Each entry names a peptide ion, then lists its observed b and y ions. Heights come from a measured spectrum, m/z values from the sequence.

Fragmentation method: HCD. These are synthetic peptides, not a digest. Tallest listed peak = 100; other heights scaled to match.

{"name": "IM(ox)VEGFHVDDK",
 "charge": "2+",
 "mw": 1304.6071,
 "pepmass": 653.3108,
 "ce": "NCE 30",
 "MZ": [147.113, 261.127, 262.140, 360.195, 377.167, 476.235, 489.238, 523.251, 580.258, 596.769, 613.294, 760.362, 817.384, 830.387, 929.455, 946.427, 1044.482, 1045.495, 1192.530],
 "i": [12, 47, 26, 14, 16, 13, 1, 8, 2, 26, 18, 6, 36, 6, 5, 40, 9, 100, 8],
 "ann": ["y1", "b2", "y2", "b3", "y3", "y4", "b4", "y9^2", "b10^2", "y10^2", "y5", "y6", "y7", "b7", "b8", "y8", "b9", "y9", "y10"]}

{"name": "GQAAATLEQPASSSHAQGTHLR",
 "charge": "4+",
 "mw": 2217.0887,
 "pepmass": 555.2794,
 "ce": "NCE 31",
 "MZ": [175.119, 186.087, 257.124, 328.162, 399.199, 450.229, 460.246, 500.246, 503.762, 547.279, 583.331, 590.794, 613.330, 626.313, 674.839, 711.390, 738.869, 742.373, 782.427, 803.390, 859.932, 910.456, 919.486, 1006.518, 1093.550, 1180.582],
 "i": [4, 16, 8, 3, 2, 18, 2, 7, 1, 4, 5, 18, 2, 15, 100, 7, 3, 2, 7, 10, 5, 2, 3, 2, 2, 2],
 "ann": ["y1", "b2", "b3", "b4", "b5", "y13^3", "y8^2", "b6", "y9^2", "y10^2", "y5", "y11^2", "b7", "y12^2", "y13^2", "y6", "y14^2", "b8", "y7", "y15^2", "y16^2", "y17^2", "y8", "y9", "y10", "y11"]}

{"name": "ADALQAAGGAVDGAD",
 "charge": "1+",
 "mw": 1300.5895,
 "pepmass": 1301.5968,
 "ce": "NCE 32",
 "MZ": [134.045, 187.071, 205.082, 258.108, 262.103, 371.193, 377.130, 476.199, 499.251, 570.288, 604.257, 641.325, 661.279, 698.347, 732.316, 755.368, 803.353, 826.405, 925.474],
 "i": [4, 12, 4, 100, 4, 54, 19, 17, 53, 67, 7, 24, 10, 17, 12, 38, 9, 21, 4],
 "ann": ["y1", "b2", "y2", "b3", "y3", "b4", "y4", "y5", "b5", "b6", "y7", "b7", "y8", "b8", "y9", "b9", "y10", "b10", "b11"]}

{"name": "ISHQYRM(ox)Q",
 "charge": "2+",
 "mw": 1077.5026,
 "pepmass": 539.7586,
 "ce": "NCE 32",
 "MZ": [147.076, 201.123, 294.112, 338.182, 393.206, 439.701, 450.213, 466.241, 483.217, 613.276, 741.335, 785.405, 878.394, 965.426],
 "i": [16, 9, 5, 23, 5, 100, 16, 13, 71, 56, 90, 8, 23, 15],
 "ann": ["y1", "b2", "y2", "b3", "b6^2", "y6^2", "y3", "b4", "y7^2", "y4", "y5", "b6", "y6", "y7"]}

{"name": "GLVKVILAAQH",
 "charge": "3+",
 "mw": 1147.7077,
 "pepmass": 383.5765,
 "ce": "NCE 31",
 "MZ": [156.077, 171.113, 178.090, 213.608, 270.150, 270.181, 284.135, 355.172, 398.276, 426.210, 440.274, 497.345, 539.294, 610.429, 652.378, 723.513, 751.446],
 "i": [100, 14, 1, 2, 3, 17, 10, 29, 13, 55, 3, 55, 15, 33, 6, 3, 4],
 "ann": ["y1", "b2", "y3^2", "y4^2", "y5^2", "b3", "y2", "y3", "b4", "y4", "y8^2", "b5", "y5", "b6", "y6", "b7", "y7"]}

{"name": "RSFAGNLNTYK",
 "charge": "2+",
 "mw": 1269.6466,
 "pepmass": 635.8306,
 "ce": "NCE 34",
 "MZ": [147.113, 244.140, 260.137, 310.176, 317.159, 373.701, 391.209, 411.224, 430.722, 462.246, 481.246, 519.267, 525.267, 633.310, 638.351, 746.394, 752.394, 809.415, 860.437, 880.452, 961.485, 1027.521, 1114.553, 1124.548],
 "i": [59, 2, 2, 58, 6, 7, 6, 26, 4, 22, 26, 17, 11, 100, 4, 74, 2, 6, 86, 3, 71, 2, 7, 32],
 "ann": ["y1", "b2", "b5^2", "y2", "b6^2", "b7^2", "b3", "y3", "b8^2", "b4", "b9^2", "b5", "y4", "b6", "y5", "b7", "y6", "y7", "b8", "y8", "b9", "y9", "y10", "b10"]}

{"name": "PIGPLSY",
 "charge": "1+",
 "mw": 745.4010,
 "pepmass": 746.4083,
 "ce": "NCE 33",
 "MZ": [182.081, 211.144, 268.166, 269.113, 365.218, 478.302, 479.250, 536.271, 565.334, 649.356],
 "i": [7, 45, 100, 31, 12, 27, 60, 63, 29, 9],
 "ann": ["y1", "b2", "b3", "y2", "b4", "b5", "y4", "y5", "b6", "y6"]}

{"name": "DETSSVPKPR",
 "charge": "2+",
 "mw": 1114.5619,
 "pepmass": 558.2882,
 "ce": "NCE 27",
 "MZ": [175.119, 245.077, 272.172, 342.214, 346.124, 385.730, 400.267, 433.157, 436.253, 497.319, 500.775, 520.189, 596.388, 619.257, 683.420, 770.452, 871.500],
 "i": [4, 29, 10, 1, 15, 12, 2, 2, 50, 100, 17, 4, 15, 4, 22, 27, 20],
 "ann": ["y1", "b2", "y2", "y6^2", "b3", "y7^2", "y3", "b4", "y8^2", "y4", "y9^2", "b5", "y5", "b6", "y6", "y7", "y8"]}

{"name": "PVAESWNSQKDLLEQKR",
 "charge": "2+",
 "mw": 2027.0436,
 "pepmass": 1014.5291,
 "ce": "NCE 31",
 "MZ": [175.119, 197.128, 268.166, 303.214, 397.208, 431.272, 484.240, 560.315, 670.320, 673.399, 679.873, 772.913, 784.362, 786.483, 816.429, 871.394, 880.950, 901.510, 916.469, 966.003, 999.453, 1029.605, 1157.664, 1242.575, 1244.696, 1358.739, 1544.818, 1631.850],
 "i": [100, 55, 64, 27, 73, 55, 36, 45, 18, 36, 9, 18, 18, 100, 64, 9, 45, 73, 91, 27, 9, 55, 27, 27, 64, 64, 27, 27],
 "ann": ["y1", "b2", "b3", "y2", "b4", "y3", "b5", "y4", "b6", "y5", "y11^2", "y12^2", "b7", "y6", "y13^2", "b8", "y14^2", "y7", "y15^2", "y16^2", "b9", "y8", "y9", "b11", "y10", "y11", "y12", "y13"]}

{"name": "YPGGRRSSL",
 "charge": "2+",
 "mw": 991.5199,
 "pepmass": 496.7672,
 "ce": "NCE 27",
 "MZ": [261.123, 338.198, 344.188, 366.709, 387.704, 415.236, 431.220, 732.411],
 "i": [22, 8, 47, 25, 31, 100, 83, 14],
 "ann": ["b2", "y6^2", "b6^2", "y7^2", "b7^2", "y8^2", "b8^2", "y7"]}